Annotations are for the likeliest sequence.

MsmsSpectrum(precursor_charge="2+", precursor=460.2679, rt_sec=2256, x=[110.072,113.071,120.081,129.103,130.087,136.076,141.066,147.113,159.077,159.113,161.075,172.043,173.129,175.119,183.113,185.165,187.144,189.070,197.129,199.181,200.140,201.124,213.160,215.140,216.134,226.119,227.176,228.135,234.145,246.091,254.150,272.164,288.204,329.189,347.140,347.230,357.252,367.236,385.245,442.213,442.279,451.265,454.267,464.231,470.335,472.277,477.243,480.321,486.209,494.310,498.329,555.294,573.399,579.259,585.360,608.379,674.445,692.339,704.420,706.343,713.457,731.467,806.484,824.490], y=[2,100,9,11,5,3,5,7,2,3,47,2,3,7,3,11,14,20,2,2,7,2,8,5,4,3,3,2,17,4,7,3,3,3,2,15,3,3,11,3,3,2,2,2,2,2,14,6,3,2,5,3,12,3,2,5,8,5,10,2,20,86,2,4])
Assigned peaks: 129.10 [y(1)-H2O], 130.09 [y(1)-NH3], 141.07 [internal GT-H2O], 147.11 [y(1)], 159.08 [internal GT], 161.08 [a(2)], 173.13 [internal IS-CO], 183.11 [internal IS-H2O], 187.14 [internal TL-CO], 189.07 [b(2)], 197.13 [internal TL-H2O], 199.18 [internal LL-CO], 201.12 [internal IS], 215.14 [internal TL], 216.13 [y(2)-H2O], 227.18 [internal LL], 234.15 [y(2)], 246.09 [b(3)], 347.14 [b(4)], 347.23 [y(3)], 385.25 [internal GTLL], 442.21 [b(5)-H2O], 451.27 [precursor-H2O++], 555.29 [b(6)-H2O], 573.40 [y(5)], 674.45 [y(6)], 713.46 [y(7)-H2O], 731.47 [y(7)]
Rank 1: GMGTLLISK
P(correct): 0.50
Alternatives: GMGTLLLSK [0.50]
Leucine and isoleucine cannot be told apart here.
Neutral mass: 918.521 Da

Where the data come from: Species: Homo sapiens. MS/MS fragmentation: HCD.